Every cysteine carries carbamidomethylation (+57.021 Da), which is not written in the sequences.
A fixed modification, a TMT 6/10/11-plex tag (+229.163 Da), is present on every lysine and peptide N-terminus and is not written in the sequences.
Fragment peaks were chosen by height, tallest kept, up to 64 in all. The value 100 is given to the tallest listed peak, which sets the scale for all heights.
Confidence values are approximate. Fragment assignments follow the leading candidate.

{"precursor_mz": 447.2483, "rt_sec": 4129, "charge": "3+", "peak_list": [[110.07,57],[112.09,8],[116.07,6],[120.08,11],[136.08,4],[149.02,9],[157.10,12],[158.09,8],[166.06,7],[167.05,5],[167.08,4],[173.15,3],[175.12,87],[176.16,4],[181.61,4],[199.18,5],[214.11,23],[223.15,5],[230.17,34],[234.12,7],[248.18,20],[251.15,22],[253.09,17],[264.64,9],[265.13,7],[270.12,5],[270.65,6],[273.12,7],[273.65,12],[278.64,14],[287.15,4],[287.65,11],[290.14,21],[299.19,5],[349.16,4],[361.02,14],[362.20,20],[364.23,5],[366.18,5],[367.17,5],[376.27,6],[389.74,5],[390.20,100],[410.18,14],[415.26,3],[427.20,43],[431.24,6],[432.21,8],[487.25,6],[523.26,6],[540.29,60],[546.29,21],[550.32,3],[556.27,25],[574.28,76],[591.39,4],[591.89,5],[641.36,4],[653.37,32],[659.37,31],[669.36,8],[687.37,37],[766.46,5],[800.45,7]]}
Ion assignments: {"y1": 175.12, "y2": 290.14, "y3": 427.20, "y3++": 214.11, "y4": 540.29, "y4++": 270.65, "y5": 653.37, "y6": 766.46, "b1": 390.20, "b2": 487.25, "b3": 574.28, "b4": 687.37, "b5": 800.45, "y1-NH3": 158.09, "y2-NH3": 273.12, "y3-NH3": 410.18, "y4-NH3": 523.26, "b3-H2O": 556.27, "b4-H2O": 669.36, "a1": 362.20, "a3": 546.29, "a4": 659.37, "LH-CO internal": 223.15, "LH internal": 251.15, "HD internal": 253.09, "ILH internal": 364.23, "LHD internal": 366.18, "H immonium": 110.07, "R-NH3 immonium": 112.09, "whole tag": 230.17}
Assignment: CPSIILHDR
Confidence: 0.99
Monoisotopic mass: 1338.7281 Da
Taxon: Mus musculus
Precursor neutral mass: 1338.723 Da
Order not fixed by the main ion series: none

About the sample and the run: The material is from Mus musculus. Sample details: material: primary lung fibroblasts; tmt channels: control, hypoosmotic, hyperosmotic, low temperature, high temperature (duplicates) mixed in one run. The sample was digested using trypsin. Acquisition: HCD on Q Exactive.